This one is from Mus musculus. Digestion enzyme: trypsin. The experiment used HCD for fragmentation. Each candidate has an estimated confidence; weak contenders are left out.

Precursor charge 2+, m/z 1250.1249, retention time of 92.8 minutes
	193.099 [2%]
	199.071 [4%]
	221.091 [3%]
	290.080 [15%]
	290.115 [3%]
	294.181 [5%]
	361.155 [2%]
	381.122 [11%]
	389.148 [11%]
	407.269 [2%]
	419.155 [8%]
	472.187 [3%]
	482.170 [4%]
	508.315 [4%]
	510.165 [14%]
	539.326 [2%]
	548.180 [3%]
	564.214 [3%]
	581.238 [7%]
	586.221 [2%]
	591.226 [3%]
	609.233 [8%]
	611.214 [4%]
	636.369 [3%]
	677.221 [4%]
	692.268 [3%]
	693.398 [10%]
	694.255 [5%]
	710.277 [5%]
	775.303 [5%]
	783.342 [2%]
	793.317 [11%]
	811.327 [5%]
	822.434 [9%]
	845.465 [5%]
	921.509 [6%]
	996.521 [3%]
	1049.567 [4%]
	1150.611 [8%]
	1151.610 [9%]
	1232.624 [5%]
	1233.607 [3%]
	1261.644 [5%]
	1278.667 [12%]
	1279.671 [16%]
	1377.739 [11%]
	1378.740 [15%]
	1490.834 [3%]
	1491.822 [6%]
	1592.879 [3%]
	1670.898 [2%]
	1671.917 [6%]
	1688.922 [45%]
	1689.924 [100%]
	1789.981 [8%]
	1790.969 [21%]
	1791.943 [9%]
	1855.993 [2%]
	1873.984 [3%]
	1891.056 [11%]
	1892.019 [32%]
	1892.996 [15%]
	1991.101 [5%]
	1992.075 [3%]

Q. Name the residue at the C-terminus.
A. K = lysine.

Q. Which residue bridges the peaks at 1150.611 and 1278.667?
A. That is a gap of 128.056, so it matches glutamine (Q) (residue mass 128.059).

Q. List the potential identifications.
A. GYC[+57.0215]EVTTPTLVQTQVEGGATLFK (0.99)

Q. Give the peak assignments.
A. y16 (1688.922), y12 M+1 (1279.671), y13 M+1 (1378.740), b4 (510.165), y12 (1278.667), int C[+57.0215]EV (389.148), y13 (1377.739), b3 (381.122), b7-H2O (793.317), y7 (693.398), y8 (822.434), y11 M+1 (1151.610), b5 (609.233), y17 (1789.981), y11 (1150.611), a5 (581.238), y9 (921.509), y16-NH3 (1671.917), y2 (294.181), b6 (710.277), b7 (811.327), y12-NH3 (1261.644), a4 (482.170), y10 (1049.567), y4 (508.315), b6-H2O (692.268), b5-H2O (591.226), y14 (1490.834), y6 (636.369), b2 (221.091), y18-NH3 (1873.984), y16-H2O (1670.898), a2 (193.099), y3 (407.269)

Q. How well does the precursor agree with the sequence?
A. The mass error is -0.4 ppm, as the calculated m/z is 1250.1254.

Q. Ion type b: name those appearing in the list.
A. b2, b3, b4, b5, b6 and b7.